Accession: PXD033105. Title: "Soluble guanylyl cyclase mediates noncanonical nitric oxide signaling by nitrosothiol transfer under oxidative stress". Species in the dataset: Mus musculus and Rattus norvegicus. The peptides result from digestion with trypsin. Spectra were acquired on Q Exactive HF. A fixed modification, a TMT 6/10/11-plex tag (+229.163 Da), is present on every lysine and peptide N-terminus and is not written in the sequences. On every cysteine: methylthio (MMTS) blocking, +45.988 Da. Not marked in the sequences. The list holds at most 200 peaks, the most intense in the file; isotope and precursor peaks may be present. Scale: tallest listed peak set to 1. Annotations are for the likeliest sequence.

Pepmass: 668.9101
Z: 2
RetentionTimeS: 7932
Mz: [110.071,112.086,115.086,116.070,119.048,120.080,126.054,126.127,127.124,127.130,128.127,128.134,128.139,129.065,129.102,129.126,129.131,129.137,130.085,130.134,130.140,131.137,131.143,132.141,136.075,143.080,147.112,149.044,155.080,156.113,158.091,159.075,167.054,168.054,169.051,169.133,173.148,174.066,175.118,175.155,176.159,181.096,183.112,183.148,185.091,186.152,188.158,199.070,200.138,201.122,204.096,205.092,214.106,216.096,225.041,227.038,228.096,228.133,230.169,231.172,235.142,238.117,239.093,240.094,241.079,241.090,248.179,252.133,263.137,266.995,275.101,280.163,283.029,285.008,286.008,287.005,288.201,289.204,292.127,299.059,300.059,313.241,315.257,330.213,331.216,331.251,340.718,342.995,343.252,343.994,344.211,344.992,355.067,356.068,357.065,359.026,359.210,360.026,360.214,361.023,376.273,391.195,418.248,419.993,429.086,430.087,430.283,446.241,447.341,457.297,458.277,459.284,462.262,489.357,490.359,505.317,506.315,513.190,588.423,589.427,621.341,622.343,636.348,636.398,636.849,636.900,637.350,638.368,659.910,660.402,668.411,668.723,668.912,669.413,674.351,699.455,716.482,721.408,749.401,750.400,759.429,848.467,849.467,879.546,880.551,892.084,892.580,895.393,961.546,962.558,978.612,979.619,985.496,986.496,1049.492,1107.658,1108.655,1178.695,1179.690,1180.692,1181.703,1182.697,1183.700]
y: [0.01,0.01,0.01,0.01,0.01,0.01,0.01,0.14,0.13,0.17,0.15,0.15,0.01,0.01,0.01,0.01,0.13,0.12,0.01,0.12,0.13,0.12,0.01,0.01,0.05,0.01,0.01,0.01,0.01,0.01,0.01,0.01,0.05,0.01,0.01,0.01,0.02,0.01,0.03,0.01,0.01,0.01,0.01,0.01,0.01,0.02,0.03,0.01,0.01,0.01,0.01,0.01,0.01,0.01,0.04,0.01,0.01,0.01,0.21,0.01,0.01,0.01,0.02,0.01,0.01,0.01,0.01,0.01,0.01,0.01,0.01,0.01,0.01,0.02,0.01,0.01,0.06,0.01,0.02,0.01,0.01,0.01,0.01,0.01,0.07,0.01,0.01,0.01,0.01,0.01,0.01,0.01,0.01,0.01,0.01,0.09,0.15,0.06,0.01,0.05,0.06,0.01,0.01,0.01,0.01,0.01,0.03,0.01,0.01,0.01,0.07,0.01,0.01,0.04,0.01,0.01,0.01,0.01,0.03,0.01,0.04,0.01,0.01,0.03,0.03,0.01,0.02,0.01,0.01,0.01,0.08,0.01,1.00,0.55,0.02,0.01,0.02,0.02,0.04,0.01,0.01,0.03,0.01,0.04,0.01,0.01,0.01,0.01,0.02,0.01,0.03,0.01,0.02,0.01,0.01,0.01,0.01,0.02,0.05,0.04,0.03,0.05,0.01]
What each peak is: 126.127 reporter, 127.124 reporter, 127.130 reporter, 128.127 reporter, 128.134 reporter, 128.139 reporter, 129.126 reporter, 129.131 reporter, 129.137 reporter, 130.134 reporter, 130.140 reporter, 131.137 reporter, 131.143 reporter, 132.141 reporter isotope, 136.075 imm Y, 230.169 tag ion, 231.172 tag ion isotope, 331.216 a1, 359.210 b1, 360.214 b1 isotope, 376.273 y1, 391.195 internal VYQ, 430.283 a2, 458.277 b2, 459.284 b2 isotope, 489.357 y2, 490.359 y2 isotope, 588.423 y3, 589.427 y3 isotope, 621.341 b3, 622.343 b3 isotope, 659.910 parent-H2O++, 660.402 parent-NH3++, 668.912 parent++, 669.413 parent++ isotope, 699.455 y4-NH3, 716.482 y4, 721.408 a4, 749.401 b4, 750.400 b4 isotope, 848.467 b5, 849.467 b5 isotope, 879.546 y5, 880.551 y5 isotope, 961.546 b6, 978.612 y6, 979.619 y6 isotope
Likeliest peptide: EVYQVLK, 99%
PTMs: only the fixed ones
Chemical formula: C57[13C]8H107N11[15N]2O16
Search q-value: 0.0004
Measured neutral mass: 1335.806 Da
Stretches of unproven order: none